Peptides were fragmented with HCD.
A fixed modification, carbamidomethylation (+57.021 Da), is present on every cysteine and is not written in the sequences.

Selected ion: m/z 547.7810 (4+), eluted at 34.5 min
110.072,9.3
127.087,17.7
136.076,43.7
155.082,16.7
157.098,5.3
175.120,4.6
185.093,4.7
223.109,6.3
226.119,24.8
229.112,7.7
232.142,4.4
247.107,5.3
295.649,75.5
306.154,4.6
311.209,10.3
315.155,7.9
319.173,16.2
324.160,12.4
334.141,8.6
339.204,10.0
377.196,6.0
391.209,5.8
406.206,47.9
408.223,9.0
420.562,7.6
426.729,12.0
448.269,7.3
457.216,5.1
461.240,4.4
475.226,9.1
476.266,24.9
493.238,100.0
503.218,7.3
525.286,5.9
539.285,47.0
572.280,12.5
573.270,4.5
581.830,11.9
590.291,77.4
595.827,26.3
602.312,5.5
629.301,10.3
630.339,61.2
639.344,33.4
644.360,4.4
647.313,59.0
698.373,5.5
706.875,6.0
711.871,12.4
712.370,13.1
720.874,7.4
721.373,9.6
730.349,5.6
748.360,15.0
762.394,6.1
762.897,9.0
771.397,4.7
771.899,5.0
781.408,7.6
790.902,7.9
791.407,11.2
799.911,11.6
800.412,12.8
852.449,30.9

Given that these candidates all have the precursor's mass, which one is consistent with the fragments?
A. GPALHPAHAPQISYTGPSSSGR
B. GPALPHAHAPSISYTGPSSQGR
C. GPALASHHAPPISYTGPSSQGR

It's A: GPALHPAHAPQISYTGPSSSGR.

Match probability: 0.99
Marked peaks: 493.238 = y5, 590.291 = y6, 295.649 = y6^2, 630.339 = b13-18^2, 647.313 = y7, 406.206 = y4, 539.285 = b11^2, 136.076 = imm Y, 639.344 = b13^2, 852.449 = b9, 595.827 = b12^2, 476.266 = b5, 226.119 = b3, 127.087 = a2, 155.082 = b2, 319.173 = y3, 748.360 = y8, 712.370 = b14-18^2 13C, 800.412 = b16^2 13C, 572.280 = y6-18, 324.160 = y7^2, 711.871 = b14-18^2, 426.729 = b9^2, 799.911 = b16^2, 791.407 = b16-18^2 13C, 629.301 = y7-18, 311.209 = a4, 339.204 = b4, 721.373 = b14^2 13C, 110.072 = imm H, 475.226 = y5-18, 762.897 = b15-18^2 13C, 315.155 = y7-18^2, 790.902 = b16-18^2, 781.408 = b8, 720.874 = b14^2, 448.269 = a5, 762.394 = b15-18^2, 377.196 = int PAHA, 391.209 = b8^2, 730.349 = y8-18, 157.098 = int PS-28, 771.899 = b15^2 13C, 771.397 = b15^2, 185.093 = int PS, 306.154 = int HPA, 175.120 = y1, 573.270 = y6-17, 644.360 = b7, 232.142 = y2